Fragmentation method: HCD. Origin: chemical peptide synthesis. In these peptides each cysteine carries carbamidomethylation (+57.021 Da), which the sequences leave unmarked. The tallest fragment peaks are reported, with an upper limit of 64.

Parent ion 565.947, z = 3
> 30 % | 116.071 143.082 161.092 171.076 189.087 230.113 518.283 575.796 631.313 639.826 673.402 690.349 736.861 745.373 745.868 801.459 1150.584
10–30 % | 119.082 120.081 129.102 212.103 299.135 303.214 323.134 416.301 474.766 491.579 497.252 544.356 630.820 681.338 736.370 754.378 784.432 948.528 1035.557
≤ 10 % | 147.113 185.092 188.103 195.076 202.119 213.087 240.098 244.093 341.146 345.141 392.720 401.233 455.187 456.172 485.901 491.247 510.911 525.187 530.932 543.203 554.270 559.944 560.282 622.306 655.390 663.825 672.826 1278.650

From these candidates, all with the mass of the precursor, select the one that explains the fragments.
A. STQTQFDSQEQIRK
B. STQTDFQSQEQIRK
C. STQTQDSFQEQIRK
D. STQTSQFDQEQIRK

STQTQDSFQEQIRK, listed as C. b and y ions matched to peaks: 14 for A, 12 for B, 18 for C and 12 for D.

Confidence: very high
Annotation:
147.113	y1
303.214	y2
416.301	y3
544.356	y4
673.402	y5
801.459	y6
401.233	y6^2
948.528	y7
474.766	y7^2
1035.557	y8
518.283	y8^2
1150.584	y9
575.796	y9^2
1278.650	y10
639.826	y10^2
690.349	y11^2
754.378	y12^2
189.087	b2
129.102	y1-H2O
655.390	y5-H2O
784.432	y6-NH3
392.720	y6-NH3^2
630.820	y10-H2O^2
631.313	y10-NH3^2
681.338	y11-H2O^2
745.373	y12-H2O^2
745.868	y12-NH3^2
171.076	b2-H2O
299.135	b3-H2O
161.092	a2
559.944	precursor-H2O^3
202.119	internal-TQ-CO
212.103	internal-TQ-H2O
230.113	internal-TQ
244.093	internal-QD
345.141	internal-TQD
120.081	immonium F
560.282	precursor-H2O^3 iso1